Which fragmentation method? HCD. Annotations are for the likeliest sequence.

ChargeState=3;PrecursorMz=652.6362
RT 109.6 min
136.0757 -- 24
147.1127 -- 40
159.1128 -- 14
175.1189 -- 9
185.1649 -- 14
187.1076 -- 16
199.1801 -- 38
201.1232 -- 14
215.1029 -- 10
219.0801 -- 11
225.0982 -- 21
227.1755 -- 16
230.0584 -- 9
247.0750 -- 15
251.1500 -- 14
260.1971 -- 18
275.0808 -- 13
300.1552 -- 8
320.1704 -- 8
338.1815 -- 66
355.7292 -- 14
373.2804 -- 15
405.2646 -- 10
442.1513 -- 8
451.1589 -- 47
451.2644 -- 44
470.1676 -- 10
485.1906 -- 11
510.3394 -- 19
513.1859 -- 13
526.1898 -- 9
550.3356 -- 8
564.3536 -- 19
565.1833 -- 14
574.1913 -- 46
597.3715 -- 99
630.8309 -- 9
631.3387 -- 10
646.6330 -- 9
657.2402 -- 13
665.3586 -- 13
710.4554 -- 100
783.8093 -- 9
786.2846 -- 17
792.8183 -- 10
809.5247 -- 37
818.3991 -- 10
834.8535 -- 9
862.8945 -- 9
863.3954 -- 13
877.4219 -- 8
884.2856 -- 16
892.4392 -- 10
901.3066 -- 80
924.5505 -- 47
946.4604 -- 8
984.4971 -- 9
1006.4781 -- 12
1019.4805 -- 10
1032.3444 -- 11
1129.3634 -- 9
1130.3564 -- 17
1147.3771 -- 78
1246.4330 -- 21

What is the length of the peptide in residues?
Its length is 17 residues.

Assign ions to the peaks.
y1 = 147.1127, y2 = 260.1971, y3 = 373.2804, y4 = 510.3394, y5 = 597.3715, y6 = 710.4554, y6++ = 355.7292, y7 = 809.5247, y7++ = 405.2646, y8 = 924.5505, b2 = 275.0808, b4 = 513.1859, b6 = 657.2402, b7 = 786.2846, b8 = 901.3066, b8++ = 451.1589, b9 = 1032.3444, b10 = 1147.3771, b10++ = 574.1913, b8-NH3 = 884.2856, b8-H2O++ = 442.1513, b10-H2O = 1129.3634, b10-NH3 = 1130.3564, b10-H2O++ = 565.1833, a4 = 485.1906, p-H2O+++ = 646.6330, int DV-CO = 187.1076, int LI-CO = 199.1801, int IS = 201.1232, int DV = 215.1029, int DM-CO = 219.0801, int SH = 225.0982, int LI = 227.1755, int DM = 247.0750, int HL = 251.1500, int ISH-H2O = 320.1704, int ISH = 338.1815, int ISHL = 451.2644

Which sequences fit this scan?
C[+57.0215]NTHGSEDMDVISHLIK [99%]